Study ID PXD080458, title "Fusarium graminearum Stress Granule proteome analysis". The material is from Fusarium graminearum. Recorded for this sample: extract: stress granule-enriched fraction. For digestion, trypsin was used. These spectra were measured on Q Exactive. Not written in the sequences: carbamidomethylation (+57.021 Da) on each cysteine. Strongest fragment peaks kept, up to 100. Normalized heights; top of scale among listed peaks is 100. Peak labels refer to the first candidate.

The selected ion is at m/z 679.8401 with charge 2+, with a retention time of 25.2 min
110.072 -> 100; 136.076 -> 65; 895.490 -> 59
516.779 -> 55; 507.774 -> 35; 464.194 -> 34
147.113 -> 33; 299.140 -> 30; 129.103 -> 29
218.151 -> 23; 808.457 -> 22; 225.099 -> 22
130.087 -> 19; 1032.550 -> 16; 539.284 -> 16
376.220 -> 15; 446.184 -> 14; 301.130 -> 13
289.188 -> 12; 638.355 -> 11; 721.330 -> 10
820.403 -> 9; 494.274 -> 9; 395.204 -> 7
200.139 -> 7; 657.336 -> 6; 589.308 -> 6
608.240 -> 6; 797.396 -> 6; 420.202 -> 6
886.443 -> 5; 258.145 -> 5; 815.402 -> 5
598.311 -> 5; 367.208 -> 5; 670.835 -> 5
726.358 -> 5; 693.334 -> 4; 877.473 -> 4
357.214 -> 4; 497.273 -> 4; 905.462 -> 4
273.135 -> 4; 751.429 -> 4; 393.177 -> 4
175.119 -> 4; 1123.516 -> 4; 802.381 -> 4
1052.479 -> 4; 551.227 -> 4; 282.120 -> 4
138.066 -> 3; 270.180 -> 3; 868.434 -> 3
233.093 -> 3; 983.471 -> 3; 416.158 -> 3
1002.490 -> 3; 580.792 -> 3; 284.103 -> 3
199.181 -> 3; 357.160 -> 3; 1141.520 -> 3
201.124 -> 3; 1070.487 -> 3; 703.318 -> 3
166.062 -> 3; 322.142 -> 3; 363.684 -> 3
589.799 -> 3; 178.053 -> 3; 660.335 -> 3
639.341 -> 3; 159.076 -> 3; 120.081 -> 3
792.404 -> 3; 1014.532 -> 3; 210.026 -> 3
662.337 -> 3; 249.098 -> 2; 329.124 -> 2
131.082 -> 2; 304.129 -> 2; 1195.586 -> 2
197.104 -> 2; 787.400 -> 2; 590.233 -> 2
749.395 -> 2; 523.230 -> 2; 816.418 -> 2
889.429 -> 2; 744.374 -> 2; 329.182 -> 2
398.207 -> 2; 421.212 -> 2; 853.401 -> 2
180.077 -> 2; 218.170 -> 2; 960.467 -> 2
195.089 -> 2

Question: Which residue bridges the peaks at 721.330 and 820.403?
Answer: The separation is 99.073, consistent with valine (V) at residue mass 99.068.

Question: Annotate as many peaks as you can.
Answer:
147.113  y1 +K
218.151  y2 +A
289.188  y3 +A
376.220  y4 +S
539.284  y5 +Y
638.355  y6 +V
751.429  y7 +I
808.457  y8 +G
895.490  y9 +S
1032.550  y10 +H
516.779  y10(2+)
598.311  y11(2+) +Y
464.194  b3 +YYH
551.227  b4 +S
721.330  b6 +GI
820.403  b7 +V
983.471  b8 +Y
1070.487  b9 +S
129.103  y1-18
130.087  y1-17
200.139  y2-18
201.124  y2-17
877.473  y9-18
1014.532  y10-18
507.774  y10-18(2+)
589.308  y11-18(2+)
589.799  y11-17(2+)
446.184  b3-18
590.233  b5-18
703.318  b6-18
1052.479  b9-18
1123.516  b10-18
299.140  a2
523.230  a4
693.334  a6
792.404  a7
670.835  precursor-18(2+)
131.082  internal-SA-28
159.076  internal-SA
197.104  internal-HS-28
225.099  internal-HS
258.145  internal-SGI
270.180  internal-GIV
273.135  internal-YH-28
282.120  internal-HSG
301.130  internal-YH
304.129  internal-YSA-18
322.142  internal-YSA
357.214  internal-SGIV
393.177  internal-YSAA
395.204  internal-HSGI
421.212  internal-VYSA
110.072  imm(H)
136.076  imm(Y)

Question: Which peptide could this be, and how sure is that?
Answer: YYHSGIVYSAAK, very strong

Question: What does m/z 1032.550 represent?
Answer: m/z 1032.550 is labelled y10, which refers to the last 10 residues (HSGIVYSAAK), charge 1+.

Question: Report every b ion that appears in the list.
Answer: b3, b4, b6, b7, b8 and b9.

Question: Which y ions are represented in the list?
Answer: y1, y2, y3, y4, y5, y6, y7, y8, y9, y10 and y11.